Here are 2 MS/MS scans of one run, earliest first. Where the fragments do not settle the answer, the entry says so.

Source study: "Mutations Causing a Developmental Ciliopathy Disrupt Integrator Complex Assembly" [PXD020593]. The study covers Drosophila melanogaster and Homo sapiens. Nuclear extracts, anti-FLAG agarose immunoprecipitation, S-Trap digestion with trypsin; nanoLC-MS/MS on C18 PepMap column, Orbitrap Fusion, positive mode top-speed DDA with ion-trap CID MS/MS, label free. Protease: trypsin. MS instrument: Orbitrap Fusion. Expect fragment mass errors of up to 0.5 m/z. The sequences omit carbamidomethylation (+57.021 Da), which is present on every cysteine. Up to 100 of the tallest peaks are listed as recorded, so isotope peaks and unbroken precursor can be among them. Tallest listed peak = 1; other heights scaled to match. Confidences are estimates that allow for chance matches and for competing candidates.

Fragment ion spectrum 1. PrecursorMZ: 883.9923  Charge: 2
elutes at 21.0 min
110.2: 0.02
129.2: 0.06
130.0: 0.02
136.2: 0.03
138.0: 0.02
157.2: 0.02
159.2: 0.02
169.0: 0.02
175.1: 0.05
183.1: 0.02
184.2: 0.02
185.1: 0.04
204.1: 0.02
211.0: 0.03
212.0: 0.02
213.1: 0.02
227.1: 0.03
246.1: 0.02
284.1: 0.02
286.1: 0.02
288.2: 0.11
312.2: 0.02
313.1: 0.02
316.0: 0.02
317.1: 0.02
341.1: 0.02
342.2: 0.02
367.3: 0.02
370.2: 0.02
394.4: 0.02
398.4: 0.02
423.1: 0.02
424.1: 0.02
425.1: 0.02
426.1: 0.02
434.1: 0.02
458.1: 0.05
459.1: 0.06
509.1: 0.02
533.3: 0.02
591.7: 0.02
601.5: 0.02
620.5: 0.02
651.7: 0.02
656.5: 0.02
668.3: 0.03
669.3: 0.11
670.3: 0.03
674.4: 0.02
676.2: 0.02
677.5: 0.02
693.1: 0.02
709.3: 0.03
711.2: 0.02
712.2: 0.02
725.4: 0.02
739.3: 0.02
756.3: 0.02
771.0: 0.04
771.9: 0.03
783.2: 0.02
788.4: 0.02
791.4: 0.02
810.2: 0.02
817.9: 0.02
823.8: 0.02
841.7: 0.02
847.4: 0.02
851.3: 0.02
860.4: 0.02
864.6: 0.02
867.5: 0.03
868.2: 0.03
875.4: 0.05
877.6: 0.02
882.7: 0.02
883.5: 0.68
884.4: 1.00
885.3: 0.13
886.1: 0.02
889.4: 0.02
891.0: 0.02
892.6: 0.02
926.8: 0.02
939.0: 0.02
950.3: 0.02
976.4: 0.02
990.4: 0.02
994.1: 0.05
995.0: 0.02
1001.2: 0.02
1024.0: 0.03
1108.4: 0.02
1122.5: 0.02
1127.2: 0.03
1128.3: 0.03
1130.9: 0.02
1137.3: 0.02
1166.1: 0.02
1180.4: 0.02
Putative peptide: unknown
Neutral mass: 1765.970 Da

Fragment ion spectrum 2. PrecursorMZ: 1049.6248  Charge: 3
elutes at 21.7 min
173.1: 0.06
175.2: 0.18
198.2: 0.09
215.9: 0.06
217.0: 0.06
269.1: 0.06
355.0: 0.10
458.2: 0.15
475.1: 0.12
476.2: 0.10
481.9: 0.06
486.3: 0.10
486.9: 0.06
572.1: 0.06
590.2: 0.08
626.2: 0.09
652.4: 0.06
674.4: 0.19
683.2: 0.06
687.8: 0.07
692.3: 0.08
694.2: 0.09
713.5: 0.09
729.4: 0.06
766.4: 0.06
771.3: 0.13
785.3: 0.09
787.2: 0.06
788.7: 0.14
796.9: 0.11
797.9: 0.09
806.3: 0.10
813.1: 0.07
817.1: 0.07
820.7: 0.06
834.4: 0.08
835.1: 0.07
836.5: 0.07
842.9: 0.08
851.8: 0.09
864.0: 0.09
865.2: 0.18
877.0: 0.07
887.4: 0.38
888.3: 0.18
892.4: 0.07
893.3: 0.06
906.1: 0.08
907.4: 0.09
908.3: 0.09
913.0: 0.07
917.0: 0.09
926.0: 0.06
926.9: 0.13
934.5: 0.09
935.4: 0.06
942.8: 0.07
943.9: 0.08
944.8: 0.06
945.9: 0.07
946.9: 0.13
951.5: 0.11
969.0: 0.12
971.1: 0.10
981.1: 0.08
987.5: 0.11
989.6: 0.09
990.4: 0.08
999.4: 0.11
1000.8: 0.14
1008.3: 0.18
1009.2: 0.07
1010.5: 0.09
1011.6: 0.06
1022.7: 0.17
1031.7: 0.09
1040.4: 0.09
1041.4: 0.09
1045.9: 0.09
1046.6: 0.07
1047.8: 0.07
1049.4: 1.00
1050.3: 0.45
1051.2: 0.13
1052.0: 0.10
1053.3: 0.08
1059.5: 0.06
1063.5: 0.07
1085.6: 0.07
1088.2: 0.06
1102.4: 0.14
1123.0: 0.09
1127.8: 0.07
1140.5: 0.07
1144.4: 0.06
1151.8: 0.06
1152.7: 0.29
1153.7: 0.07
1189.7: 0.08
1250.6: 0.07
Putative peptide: unknown
Neutral mass: 3145.853 Da